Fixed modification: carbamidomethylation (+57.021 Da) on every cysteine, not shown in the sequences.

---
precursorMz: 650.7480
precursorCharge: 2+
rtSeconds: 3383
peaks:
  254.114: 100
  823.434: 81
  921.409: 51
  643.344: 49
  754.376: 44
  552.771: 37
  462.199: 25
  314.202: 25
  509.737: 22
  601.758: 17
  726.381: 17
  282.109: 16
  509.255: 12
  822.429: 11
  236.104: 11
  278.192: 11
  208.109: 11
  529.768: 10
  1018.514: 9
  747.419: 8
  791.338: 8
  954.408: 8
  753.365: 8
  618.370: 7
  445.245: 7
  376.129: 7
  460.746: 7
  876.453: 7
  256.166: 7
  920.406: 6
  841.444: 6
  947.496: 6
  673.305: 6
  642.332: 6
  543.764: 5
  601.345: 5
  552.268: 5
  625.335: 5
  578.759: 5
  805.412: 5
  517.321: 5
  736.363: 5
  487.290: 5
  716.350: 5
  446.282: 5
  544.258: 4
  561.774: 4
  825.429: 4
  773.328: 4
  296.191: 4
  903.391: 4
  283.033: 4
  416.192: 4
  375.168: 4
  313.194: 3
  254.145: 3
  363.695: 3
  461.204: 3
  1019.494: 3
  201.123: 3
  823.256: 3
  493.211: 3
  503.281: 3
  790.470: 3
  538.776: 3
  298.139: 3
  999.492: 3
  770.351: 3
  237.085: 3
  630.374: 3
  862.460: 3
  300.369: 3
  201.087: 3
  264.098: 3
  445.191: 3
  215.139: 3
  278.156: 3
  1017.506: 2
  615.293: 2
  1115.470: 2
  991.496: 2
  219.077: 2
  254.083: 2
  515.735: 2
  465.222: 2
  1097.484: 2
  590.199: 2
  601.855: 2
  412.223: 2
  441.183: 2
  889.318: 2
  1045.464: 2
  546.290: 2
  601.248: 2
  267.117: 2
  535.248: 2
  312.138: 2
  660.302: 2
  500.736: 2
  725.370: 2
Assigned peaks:
282.109  b3-H3PO4
283.033  b2
296.191  y2-H2O
314.202  y2
363.695  y6-H3PO4++
376.129  internal PPT(ph)
412.223  y7-H3PO4++
445.245  y3
460.746  y8-H3PO4++
461.204  y7++
493.211  internal PTMY
500.736  y8-H2O++
509.737  y8++
546.290  y4
601.758  precursor-H3PO4++
625.335  y5-H2O
643.344  y5
726.381  y6-H3PO4
823.434  y7-H3PO4
889.318  b8-H3PO4
903.391  y7-H2O
921.409  y7
Shortlist:
1. DS(ph)PPT(ph)PTMYK(+4) (prob. 99%)
Bonds covered: 6 of 9; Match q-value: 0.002; From protein: Palmitoyltransferase ZDHHC5 (ZDHHC5, Q9C0B5); Residues: 344-353; Precursor neutral mass: 1299.481 Da; Order not shown by the fragments: D1-S2, P4-T5, Y9-K10

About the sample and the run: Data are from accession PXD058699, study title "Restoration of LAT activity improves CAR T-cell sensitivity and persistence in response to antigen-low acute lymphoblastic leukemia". Source organism: Homo sapiens. Sample details: strain: Jurkat (CD22BBz CAR clone) co-incubated with NALM6; material: cells; time: 15 min co-incubation; extract: phosphopeptides (TiO2 and Fe-NTA enrichment); fraction: high pH fraction 6. Protease for the digest: trypsin. Which instrument and fragmentation? Q Exactive HF-X and HCD.